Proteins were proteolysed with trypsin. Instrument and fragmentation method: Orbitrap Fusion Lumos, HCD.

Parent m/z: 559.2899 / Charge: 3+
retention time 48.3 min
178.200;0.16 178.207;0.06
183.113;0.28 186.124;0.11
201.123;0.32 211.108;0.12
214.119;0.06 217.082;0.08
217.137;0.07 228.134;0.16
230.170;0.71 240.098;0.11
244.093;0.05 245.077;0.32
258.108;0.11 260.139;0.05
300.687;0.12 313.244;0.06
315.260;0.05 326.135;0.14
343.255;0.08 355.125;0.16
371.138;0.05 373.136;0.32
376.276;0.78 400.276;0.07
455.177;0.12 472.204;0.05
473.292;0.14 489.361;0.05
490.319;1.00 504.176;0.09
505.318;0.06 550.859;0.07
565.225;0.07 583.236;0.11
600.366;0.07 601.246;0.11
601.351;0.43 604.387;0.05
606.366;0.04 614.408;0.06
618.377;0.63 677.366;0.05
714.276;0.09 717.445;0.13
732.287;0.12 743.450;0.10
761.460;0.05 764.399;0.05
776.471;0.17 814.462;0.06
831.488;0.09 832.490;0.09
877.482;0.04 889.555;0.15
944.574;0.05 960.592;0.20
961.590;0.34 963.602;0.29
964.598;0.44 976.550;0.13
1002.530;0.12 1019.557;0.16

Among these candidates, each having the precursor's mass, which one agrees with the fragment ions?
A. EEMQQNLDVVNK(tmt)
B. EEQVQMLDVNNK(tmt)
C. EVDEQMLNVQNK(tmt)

Answer: C, EVDEQMLNVQNK(tmt).

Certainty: secure
Annotation: 186.124 = internal-NV-CO, 201.123 = a2, 211.108 = b2-H2O, 214.119 = internal-NV, 217.082 = internal-DE-CO, 228.134 = internal-LN, 230.170 = tag ion, 240.098 = internal-EQ-H2O, 245.077 = internal-DE, 258.108 = internal-EQ, 326.135 = b3-H2O, 355.125 = internal-DEQ-H2O, 373.136 = internal-DEQ, 376.276 = y1, 455.177 = b4-H2O, 472.204 = internal-VDEQ, 473.292 = y2-NH3, 490.319 = y2, 504.176 = internal-DEQM, 583.236 = b5-H2O, 600.366 = y3-H2O, 601.246 = b5, 601.351 = y3-NH3, 618.377 = y3, 714.276 = b6-H2O, 717.445 = y4, 732.287 = b6, 814.462 = y5-NH3, 831.488 = y5, 832.490 = y5 iso1, 944.574 = y6